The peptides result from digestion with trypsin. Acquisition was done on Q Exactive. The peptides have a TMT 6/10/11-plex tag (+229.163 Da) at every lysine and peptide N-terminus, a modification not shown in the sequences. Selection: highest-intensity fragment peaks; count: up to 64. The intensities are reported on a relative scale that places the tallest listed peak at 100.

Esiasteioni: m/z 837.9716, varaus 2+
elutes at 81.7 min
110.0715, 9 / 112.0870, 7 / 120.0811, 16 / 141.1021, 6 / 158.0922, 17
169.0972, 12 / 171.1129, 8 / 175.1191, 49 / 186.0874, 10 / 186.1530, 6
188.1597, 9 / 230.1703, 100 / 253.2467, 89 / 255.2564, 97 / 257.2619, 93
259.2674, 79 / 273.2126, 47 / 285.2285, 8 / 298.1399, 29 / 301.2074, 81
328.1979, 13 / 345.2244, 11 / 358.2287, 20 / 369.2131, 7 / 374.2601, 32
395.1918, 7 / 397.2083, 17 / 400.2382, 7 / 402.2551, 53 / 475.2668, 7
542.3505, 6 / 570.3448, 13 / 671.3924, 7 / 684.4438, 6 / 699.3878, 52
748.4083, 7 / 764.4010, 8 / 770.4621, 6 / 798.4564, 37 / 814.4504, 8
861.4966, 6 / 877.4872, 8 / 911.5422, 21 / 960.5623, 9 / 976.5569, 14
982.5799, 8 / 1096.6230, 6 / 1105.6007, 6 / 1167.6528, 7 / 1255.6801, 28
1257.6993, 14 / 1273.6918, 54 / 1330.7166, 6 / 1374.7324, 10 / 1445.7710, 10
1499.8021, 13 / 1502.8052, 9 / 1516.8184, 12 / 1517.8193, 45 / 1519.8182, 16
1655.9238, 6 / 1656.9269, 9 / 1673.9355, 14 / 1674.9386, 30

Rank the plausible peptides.
ATPSEVLANAFGLR (99%)

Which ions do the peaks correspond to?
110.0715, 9 none / 112.0870, 7 imm R-NH3 / 120.0811, 16 imm F / 141.1021, 6 none / 158.0922, 17 y(1)-NH3
169.0972, 12 none / 171.1129, 8 none / 175.1191, 49 y(1) / 186.0874, 10 none / 186.1530, 6 none
188.1597, 9 none / 230.1703, 100 cleaved tag / 253.2467, 89 none / 255.2564, 97 none / 257.2619, 93 none
259.2674, 79 none / 273.2126, 47 a(1) / 285.2285, 8 none / 298.1399, 29 none / 301.2074, 81 b(1)
328.1979, 13 y(3)-NH3 / 345.2244, 11 y(3) / 358.2287, 20 none / 369.2131, 7 none / 374.2601, 32 a(2)
395.1918, 7 none / 397.2083, 17 none / 400.2382, 7 none / 402.2551, 53 b(2) / 475.2668, 7 y(4)-NH3
542.3505, 6 none / 570.3448, 13 none / 671.3924, 7 none / 684.4438, 6 none / 699.3878, 52 none
748.4083, 7 y(7) / 764.4010, 8 none / 770.4621, 6 none / 798.4564, 37 none / 814.4504, 8 b(6)
861.4966, 6 y(8) / 877.4872, 8 none / 911.5422, 21 none / 960.5623, 9 y(9) / 976.5569, 14 none
982.5799, 8 none / 1096.6230, 6 none / 1105.6007, 6 none / 1167.6528, 7 none / 1255.6801, 28 y(12)-H2O
1257.6993, 14 none / 1273.6918, 54 y(12) / 1330.7166, 6 b(11) / 1374.7324, 10 y(13) / 1445.7710, 10 none
1499.8021, 13 none / 1502.8052, 9 none / 1516.8184, 12 none / 1517.8193, 45 none / 1519.8182, 16 none
1655.9238, 6 none / 1656.9269, 9 none / 1673.9355, 14 none / 1674.9386, 30 precursor